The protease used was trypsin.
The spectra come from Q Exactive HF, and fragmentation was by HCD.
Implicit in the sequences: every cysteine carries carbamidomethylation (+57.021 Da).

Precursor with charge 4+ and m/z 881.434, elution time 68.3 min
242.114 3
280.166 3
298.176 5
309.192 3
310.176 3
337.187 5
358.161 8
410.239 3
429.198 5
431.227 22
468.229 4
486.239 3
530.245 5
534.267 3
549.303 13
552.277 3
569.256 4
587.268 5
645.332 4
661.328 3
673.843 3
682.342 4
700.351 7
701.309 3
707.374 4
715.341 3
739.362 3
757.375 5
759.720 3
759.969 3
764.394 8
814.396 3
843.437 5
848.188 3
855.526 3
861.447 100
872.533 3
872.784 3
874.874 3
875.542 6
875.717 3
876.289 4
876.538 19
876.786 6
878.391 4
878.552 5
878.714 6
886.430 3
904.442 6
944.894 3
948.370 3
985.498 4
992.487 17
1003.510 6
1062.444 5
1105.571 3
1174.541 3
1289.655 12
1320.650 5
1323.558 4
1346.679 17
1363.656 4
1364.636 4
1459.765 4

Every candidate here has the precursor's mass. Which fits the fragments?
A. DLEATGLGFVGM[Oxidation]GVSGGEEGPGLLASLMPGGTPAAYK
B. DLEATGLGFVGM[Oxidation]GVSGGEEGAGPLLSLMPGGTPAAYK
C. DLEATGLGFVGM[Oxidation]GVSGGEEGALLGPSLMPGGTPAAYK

Answer: C

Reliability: 0.99
Identified fragments: [(242.114, "internal GPS"), (280.166, "internal PSL-H2O"), (298.176, "internal PSL"), (310.176, "y2"), (358.161, "b3"), (429.198, "b4"), (431.227, "y9^2"), (530.245, "b5"), (549.303, "y5"), (569.256, "b6-H2O"), (587.268, "b6"), (645.332, "y13^2"), (673.843, "y14^2"), (682.342, "b7-H2O"), (700.351, "b7"), (707.374, "y7"), (739.362, "b8-H2O"), (757.375, "b8"), (764.394, "y8"), (843.437, "y9-H2O"), (861.447, "y9"), (886.430, "b9-H2O"), (904.442, "b9"), (985.498, "b10-H2O"), (992.487, "y10"), (1003.510, "b10"), (1105.571, "y11"), (1289.655, "y13"), (1346.679, "y14"), (1363.656, "b14"), (1459.765, "y15")]